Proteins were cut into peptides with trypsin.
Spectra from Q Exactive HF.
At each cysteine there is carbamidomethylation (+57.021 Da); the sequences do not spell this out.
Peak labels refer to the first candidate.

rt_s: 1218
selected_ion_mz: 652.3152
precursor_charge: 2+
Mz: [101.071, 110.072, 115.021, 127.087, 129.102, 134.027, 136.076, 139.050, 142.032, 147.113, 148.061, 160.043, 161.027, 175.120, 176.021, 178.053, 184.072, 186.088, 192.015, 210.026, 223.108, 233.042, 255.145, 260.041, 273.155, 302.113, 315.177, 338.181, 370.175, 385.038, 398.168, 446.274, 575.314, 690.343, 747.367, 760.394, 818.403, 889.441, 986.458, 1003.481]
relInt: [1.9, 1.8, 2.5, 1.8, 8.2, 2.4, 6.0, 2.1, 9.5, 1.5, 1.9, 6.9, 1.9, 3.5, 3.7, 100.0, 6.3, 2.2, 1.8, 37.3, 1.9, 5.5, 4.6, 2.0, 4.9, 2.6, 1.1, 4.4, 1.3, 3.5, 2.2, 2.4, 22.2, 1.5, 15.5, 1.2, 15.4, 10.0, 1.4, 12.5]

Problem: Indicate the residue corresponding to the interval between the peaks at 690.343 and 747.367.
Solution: For a gap of 57.024, the match is glycine (G), with residue mass 57.021.

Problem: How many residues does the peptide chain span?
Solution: Length: 14 residues.

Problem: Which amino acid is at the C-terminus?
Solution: Glutamate [E].

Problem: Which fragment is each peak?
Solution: y1 +E (148.061), y5 (575.314), y6 +D (690.343), y7 +G (747.367), y8 +A (818.403), y9 +A (889.441), y10 +N (1003.481), y10-NH3 (986.458), b3-H2O (184.072), b5-NH3 (398.168)

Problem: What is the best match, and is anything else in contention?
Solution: GSGVNAAGDGTIRE
Probability correct: 0.99